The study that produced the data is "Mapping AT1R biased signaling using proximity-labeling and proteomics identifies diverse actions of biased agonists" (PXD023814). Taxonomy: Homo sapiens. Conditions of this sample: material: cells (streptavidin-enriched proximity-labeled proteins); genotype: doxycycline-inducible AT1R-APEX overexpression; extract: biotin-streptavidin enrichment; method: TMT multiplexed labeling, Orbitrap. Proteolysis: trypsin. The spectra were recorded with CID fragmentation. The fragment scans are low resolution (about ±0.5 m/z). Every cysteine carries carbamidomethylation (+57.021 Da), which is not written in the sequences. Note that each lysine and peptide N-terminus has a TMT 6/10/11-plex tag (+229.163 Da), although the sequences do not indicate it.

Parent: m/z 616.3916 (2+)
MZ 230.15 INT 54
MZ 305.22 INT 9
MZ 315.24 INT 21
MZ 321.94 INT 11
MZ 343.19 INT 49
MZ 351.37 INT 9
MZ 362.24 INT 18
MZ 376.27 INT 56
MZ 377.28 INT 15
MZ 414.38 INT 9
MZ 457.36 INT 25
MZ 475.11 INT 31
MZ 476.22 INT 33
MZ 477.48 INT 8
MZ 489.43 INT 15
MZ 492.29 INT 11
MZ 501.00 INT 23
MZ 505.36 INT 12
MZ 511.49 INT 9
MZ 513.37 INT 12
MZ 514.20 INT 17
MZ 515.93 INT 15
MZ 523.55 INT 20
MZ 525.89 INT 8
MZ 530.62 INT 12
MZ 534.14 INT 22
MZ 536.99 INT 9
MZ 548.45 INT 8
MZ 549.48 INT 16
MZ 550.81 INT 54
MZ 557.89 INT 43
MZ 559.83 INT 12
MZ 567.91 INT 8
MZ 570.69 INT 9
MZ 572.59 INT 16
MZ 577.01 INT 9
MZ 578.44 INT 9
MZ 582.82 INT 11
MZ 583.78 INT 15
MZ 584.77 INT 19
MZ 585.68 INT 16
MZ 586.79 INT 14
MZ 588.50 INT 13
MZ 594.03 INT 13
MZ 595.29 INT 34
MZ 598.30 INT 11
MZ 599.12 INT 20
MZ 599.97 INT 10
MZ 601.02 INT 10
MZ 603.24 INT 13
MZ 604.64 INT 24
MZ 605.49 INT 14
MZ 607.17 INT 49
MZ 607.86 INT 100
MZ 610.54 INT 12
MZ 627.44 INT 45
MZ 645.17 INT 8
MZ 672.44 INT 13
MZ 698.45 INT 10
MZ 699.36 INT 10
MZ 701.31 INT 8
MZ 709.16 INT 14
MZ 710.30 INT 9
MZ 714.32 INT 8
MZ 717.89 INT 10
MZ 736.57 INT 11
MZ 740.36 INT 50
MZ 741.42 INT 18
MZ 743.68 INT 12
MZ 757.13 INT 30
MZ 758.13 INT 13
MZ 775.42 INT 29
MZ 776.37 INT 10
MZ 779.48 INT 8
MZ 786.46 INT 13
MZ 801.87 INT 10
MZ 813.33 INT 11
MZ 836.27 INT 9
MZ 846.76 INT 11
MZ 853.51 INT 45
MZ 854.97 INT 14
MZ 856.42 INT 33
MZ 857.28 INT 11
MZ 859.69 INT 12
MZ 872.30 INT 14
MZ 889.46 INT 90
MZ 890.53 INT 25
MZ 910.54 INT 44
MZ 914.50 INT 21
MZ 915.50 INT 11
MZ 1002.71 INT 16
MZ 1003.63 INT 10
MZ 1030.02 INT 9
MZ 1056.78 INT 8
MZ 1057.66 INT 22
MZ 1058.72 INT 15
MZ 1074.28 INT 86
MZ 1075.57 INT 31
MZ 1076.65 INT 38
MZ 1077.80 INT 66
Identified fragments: 492.29 = y4; 775.42 = y7 +GIL; 889.46 = y8 +N; 343.19 = b1 +I; 457.36 = b2 +N; 514.20 = b3 +G; 627.44 = b4 +I; 740.36 = b5 +L; 853.51 = b6 +L; 910.54 = b7 +G; 1057.66 = b8 +F; 701.31 = y6-NH3; 315.24 = a1; 607.17 = precursor-H2O++; 741.42 = b5 iso1; 776.37 = y7 iso1; 890.53 = y8 iso1; 1058.72 = b8 iso1
Best hit: INGILLGFR (99%)
Modified residues: only the fixed ones; Elemental formula: C55[13C]4H99N14[15N]O13; Theoretical neutral mass: 1230.7651 Da; Explained intensity: 27%; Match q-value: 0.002; Protein's organism: Homo sapiens; Observed mass: 1230.769 Da